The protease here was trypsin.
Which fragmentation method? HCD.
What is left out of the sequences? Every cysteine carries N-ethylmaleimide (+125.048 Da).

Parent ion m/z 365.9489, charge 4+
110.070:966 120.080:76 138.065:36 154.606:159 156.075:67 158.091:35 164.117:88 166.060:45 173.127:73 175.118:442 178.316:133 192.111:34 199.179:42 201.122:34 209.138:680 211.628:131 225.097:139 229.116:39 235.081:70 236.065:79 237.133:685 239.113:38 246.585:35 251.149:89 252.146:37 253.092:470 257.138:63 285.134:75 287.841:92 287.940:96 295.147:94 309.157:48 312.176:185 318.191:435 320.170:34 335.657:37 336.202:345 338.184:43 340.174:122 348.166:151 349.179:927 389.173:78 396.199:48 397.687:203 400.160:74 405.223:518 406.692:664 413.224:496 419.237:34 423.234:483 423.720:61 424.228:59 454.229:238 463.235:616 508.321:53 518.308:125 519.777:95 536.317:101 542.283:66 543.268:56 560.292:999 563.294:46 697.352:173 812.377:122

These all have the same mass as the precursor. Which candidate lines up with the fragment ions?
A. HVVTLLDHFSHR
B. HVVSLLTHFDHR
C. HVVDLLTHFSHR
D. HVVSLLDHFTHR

Which one? D, HVVSLLDHFTHR.

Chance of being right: 99%
Annotation: imm(H) 110.070; imm(F) 120.080; y1-NH3 158.091; int. SL-CO 173.127; y1 175.118; int. SL 201.122; a2 209.138; int. DH-CO 225.097; int. LD 229.116; b2 237.133; int. TH 239.113; int. DH 253.092; int. HF-CO 257.138; int. HF 285.134; y2-NH3 295.147; y7 3+ 309.157; y2 312.176; b3-H2O 318.191; b3 336.202; y5-H2O 2+ 340.174; y5 2+ 349.179; y3-NH3 396.199; y6-H2O 2+ 397.687; int. DHF 400.160; b4-H2O 405.223; y6 2+ 406.692; y3 413.224; b4 423.234; y7-H2O 2+ 454.229; y7 2+ 463.235; a5 508.321; b5-H2O 518.308; y8 2+ 519.777; b5 536.317; y4-H2O 542.283; y4-NH3 543.268; y4 560.292; y9 2+ 563.294; y5 697.352; y6 812.377